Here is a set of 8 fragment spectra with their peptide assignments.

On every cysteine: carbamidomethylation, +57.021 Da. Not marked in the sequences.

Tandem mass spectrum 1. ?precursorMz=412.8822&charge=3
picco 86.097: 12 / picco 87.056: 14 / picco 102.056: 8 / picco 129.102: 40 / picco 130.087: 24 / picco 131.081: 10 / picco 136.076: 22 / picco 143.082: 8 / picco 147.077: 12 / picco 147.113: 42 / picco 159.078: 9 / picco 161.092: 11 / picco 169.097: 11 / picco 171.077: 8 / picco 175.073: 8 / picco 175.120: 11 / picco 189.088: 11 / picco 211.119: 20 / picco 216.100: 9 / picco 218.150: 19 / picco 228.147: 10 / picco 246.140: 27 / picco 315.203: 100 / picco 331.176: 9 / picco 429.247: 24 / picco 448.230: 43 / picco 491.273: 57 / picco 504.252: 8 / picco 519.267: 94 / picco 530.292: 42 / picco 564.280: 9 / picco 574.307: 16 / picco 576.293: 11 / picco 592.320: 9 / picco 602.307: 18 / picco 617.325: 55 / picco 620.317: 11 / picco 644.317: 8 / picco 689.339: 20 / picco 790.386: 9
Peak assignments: 147.11 (y1); 218.15 (y2); 315.20 (y3); 429.25 (y4); 530.29 (y5); 617.33 (y6); 228.15 (b2); 448.23 (b4); 519.27 (b5); 620.32 (b6); 129.10 (y1-H2O); 130.09 (y1-NH3); 211.12 (b2-NH3); 602.31 (b6-H2O); 689.34 (b7-H2O); 790.39 (b8-H2O); 491.27 (a5); 592.32 (a6); 161.09 (internal TS-CO); 169.10 (internal PA); 171.08 (internal TS-H2O); 189.09 (internal TS); 216.10 (internal TN); 87.06 (N immonium); 136.08 (Y immonium)
Peptide candidates: {"ARYGATSTNPAK": "confident, 99%"}
Order not shown by the fragments: A1-R2, Y3-G4

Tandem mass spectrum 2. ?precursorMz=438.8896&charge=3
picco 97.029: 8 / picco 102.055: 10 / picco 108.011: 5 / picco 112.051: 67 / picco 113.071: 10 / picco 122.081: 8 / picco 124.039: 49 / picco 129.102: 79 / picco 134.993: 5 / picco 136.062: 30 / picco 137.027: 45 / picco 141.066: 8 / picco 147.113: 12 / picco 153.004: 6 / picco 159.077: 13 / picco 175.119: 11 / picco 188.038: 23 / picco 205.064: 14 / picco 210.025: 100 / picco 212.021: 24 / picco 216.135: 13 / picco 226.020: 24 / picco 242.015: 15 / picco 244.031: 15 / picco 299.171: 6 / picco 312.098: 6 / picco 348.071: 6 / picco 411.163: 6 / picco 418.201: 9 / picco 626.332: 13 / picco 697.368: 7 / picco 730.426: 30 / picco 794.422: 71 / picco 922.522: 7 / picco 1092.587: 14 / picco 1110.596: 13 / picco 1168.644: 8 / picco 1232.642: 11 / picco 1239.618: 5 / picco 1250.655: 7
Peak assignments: 147.11 (y1); 626.33 (y5); 697.37 (y6); 794.42 (y7); 922.52 (y8); 1110.60 (y10); 205.06 (b2); 129.10 (y1-H2O); 730.43 (y7-CH4SO); 1092.59 (y10-H2O); 1239.62 (y11-H2O); 141.07 (b2-CH4SO)
Peptide candidates: {"GM(ox)TSKPAGFM(ox)KK": "confident, 99%"}
Protein match: Small ribosomal subunit protein uS19 (RPS15, Q01855) | Order not shown by the fragments: G1-M2, T3-S4, G8-K11

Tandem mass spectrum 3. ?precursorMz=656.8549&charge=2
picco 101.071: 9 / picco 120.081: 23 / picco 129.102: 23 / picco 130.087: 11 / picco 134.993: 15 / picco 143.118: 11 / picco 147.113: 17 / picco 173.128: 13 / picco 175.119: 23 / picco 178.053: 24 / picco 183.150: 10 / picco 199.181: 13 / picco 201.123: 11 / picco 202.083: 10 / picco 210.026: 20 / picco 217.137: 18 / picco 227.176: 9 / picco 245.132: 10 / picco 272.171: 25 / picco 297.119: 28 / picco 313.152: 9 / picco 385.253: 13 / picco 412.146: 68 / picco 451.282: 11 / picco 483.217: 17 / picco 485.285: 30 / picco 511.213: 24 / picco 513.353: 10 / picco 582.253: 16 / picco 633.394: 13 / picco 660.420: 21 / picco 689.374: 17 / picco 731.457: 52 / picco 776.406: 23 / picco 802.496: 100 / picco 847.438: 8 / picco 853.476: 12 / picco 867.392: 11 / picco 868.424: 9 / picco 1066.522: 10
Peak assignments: 175.12 (y1); 272.17 (y2); 385.25 (y3); 513.35 (y4); 660.42 (y5); 731.46 (y6); 802.50 (y7); 451.28 (y8 2+); 297.12 (b3); 412.15 (b4); 511.21 (b5); 582.25 (b6); 483.22 (a5); 101.07 (Q immonium); 120.08 (F immonium)
Peptide candidates: {"(pyro)-QGQDVAAFKLPR": "confident, 99%"}
Protein match: eIF-2-alpha kinase activator GCN1 (GCN1, P33892) | Order not shown by the fragments: Q1-Q3

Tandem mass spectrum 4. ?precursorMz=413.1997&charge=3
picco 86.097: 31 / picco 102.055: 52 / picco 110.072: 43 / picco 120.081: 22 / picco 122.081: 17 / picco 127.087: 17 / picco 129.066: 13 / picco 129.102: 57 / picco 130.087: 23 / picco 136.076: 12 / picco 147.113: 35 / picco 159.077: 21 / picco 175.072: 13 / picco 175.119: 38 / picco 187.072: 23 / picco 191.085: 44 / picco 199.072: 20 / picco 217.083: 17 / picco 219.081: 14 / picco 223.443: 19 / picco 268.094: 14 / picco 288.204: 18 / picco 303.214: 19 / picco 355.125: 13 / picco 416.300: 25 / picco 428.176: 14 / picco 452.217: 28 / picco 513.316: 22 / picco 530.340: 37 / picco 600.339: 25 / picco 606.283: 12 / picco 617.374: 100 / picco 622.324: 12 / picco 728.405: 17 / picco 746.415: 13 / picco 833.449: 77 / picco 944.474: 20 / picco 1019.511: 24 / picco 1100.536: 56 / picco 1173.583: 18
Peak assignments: 147.11 (y1); 303.21 (y2); 416.30 (y3); 530.34 (y4); 617.37 (y5); 746.42 (y6); 833.45 (y7); 1019.51 (y9); 219.08 (b2); 129.10 (y1-H2O); 130.09 (y1-NH3); 513.32 (y4-NH3); 728.41 (y6-H2O); 944.47 (y8-H2O); 428.18 (b5-CH4SO); 191.09 (a2); 129.07 (internal AG); 159.08 (internal GE-CO); 187.07 (internal GE); 199.07 (internal ES-H2O); 217.08 (internal ES); 86.10 (L/I immonium); 102.06 (E immonium)
Peptide candidates: {"M(ox)AGESESNLRK": "confident, 99%"}
Protein match: Cell division control protein 48 (CDC48, P25694) | Order not shown by the fragments: M1-A2, G3-E4

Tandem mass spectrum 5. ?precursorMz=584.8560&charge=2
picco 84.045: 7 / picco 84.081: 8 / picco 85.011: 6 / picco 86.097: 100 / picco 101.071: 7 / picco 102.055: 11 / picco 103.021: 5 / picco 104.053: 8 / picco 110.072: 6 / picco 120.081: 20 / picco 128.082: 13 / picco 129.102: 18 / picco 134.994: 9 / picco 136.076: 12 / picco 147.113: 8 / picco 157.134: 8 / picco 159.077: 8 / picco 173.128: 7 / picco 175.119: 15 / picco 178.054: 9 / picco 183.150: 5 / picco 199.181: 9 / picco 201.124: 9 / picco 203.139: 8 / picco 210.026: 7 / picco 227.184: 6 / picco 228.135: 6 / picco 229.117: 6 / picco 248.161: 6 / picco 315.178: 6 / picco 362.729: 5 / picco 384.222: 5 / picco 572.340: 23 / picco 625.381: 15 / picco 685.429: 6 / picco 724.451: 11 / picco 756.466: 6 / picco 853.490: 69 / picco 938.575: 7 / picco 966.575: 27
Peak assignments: 203.14 (y2); 625.38 (b7); 724.45 (b8); 362.73 (b8 2+); 853.49 (b9); 966.58 (b10); 938.58 (a10); 201.12 (internal VE-CO); 229.12 (internal VE); 84.05 (E-H2O immonium); 86.10 (L/I immonium); 102.06 (E immonium)
Peptide candidates: {"IRAAGGVVELIA": "fairly confident, 90%"}
Protein match: Large ribosomal subunit protein uL15 (RPL28, P02406) | Order not shown by the fragments: I1-V7, I11-A12

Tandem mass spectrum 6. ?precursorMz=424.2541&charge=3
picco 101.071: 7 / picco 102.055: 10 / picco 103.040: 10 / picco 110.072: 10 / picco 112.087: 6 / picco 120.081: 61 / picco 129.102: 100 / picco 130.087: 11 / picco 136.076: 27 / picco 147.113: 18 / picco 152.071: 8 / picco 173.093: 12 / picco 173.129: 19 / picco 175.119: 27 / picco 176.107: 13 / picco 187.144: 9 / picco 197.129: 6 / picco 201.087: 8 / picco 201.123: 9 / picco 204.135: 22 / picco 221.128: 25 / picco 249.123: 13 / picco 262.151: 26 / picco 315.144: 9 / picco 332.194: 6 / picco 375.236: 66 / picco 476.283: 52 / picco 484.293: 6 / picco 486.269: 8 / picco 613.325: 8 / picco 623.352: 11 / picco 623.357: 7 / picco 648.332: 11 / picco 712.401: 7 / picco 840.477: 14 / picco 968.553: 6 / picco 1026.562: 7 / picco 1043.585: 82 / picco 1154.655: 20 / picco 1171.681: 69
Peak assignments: 147.11 (y1); 204.14 (y2); 332.19 (y3); 1043.59 (y9); 1171.68 (y10); 129.10 (y1-H2O); 130.09 (y1-NH3); 1026.56 (y9-NH3); 1154.66 (y10-NH3); 101.07 (Q immonium); 102.06 (E immonium); 112.09 (R-NH3 immonium)
Peptide candidates: {"VKLRVDEVQGK": "confident, 99%"}
Protein match: Small ribosomal subunit protein eS1B (RPS1B, P23248) | Order not shown by the fragments: L3-V8

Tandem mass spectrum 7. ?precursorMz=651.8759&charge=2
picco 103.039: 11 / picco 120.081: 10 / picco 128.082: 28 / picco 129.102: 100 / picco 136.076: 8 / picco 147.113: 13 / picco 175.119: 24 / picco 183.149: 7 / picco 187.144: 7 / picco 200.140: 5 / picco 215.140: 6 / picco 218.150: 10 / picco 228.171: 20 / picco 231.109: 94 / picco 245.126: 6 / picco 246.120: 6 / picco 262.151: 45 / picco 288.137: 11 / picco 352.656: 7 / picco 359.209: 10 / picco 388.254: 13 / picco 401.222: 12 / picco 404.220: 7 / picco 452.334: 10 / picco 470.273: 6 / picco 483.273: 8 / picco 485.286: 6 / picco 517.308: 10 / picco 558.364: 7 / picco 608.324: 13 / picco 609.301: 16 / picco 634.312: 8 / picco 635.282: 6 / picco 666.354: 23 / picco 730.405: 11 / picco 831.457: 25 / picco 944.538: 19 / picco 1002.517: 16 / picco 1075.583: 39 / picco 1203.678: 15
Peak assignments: 147.11 (y1); 218.15 (y2); 388.25 (y4); 558.36 (y6); 730.41 (y8); 831.46 (y9); 944.54 (y10); 1075.58 (y11); 1203.68 (y12); 228.17 (b2); 359.21 (b3); 129.10 (y1-H2O); 200.14 (y2-H2O)
Peptide candidates: {"VKMLTGDAVGIAK": "confident, 99%"}
Protein match: Plasma membrane ATPase 1 (PMA1, P05030) | Order not shown by the fragments: G6-D7, A8-V9, G10-I11

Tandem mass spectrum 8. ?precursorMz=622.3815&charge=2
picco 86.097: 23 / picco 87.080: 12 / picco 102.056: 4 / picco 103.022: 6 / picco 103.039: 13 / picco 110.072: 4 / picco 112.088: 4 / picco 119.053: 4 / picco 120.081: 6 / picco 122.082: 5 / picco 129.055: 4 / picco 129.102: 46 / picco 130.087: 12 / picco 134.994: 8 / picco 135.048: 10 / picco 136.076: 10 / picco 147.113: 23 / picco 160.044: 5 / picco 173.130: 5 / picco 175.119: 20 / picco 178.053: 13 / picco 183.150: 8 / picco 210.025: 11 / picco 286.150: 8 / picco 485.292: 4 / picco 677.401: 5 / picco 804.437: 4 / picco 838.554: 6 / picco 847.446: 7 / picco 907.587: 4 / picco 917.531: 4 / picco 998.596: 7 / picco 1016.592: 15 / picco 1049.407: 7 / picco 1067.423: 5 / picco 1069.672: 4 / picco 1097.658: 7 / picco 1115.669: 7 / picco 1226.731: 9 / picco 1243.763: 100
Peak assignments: 147.11 (y1); 804.44 (y6); 917.53 (y7); 1016.59 (y8); 1115.67 (y9); 838.55 (b7); 998.60 (b8); 1097.66 (b9); 129.10 (y1-H2O); 130.09 (y1-NH3); 1243.76 (parent); 86.10 (L/I immonium); 102.06 (E immonium); 112.09 (R-NH3 immonium)
Peptide candidates: {"KVVLRLECVK": "confident, 99%"}
Protein match: Large ribosomal subunit protein eL42A (RPL42A, P0CX27) | Order not shown by the fragments: R5-E7

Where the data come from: Organisms in this study: Chlamydomonas reinhardtii and Saccharomyces cerevisiae. Protease: trypsin. MS/MS acquired on Q Exactive HF. The peak lists were processed by MaxQuant, which moves fragments of known charge to their 1+ m/z.